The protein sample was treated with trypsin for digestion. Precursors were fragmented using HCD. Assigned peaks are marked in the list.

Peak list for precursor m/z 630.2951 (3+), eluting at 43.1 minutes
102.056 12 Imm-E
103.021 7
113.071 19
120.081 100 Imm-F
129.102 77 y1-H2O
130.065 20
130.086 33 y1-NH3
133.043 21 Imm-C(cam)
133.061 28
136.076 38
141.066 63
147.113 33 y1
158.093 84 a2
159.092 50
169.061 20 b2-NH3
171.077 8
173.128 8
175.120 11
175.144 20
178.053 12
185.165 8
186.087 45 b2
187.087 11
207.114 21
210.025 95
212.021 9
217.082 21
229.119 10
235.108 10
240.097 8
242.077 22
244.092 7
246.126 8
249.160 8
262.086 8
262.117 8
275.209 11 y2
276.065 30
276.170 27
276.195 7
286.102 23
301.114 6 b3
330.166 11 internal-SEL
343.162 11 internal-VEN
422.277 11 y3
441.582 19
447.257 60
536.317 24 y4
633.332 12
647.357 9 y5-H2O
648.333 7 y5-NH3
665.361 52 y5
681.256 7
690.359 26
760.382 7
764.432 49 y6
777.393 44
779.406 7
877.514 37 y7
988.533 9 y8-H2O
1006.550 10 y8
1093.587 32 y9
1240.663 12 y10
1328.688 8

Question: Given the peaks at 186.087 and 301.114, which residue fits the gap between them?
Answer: Subtraction gives 115.027, which matches the residue mass of aspartate (D) (115.027).

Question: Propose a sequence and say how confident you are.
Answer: NADC(+57.02)TSFSELVENFKK
Assignment confidence: near certain, 99%

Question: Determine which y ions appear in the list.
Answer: y1, y2, y3, y4, y5, y6, y7, y8, y9 and y10.

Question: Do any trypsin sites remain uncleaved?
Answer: 1 in total, after K15.

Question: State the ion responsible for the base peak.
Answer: Peak at m/z 120.081, assigned Imm-F: the immonium ion of phenylalanine.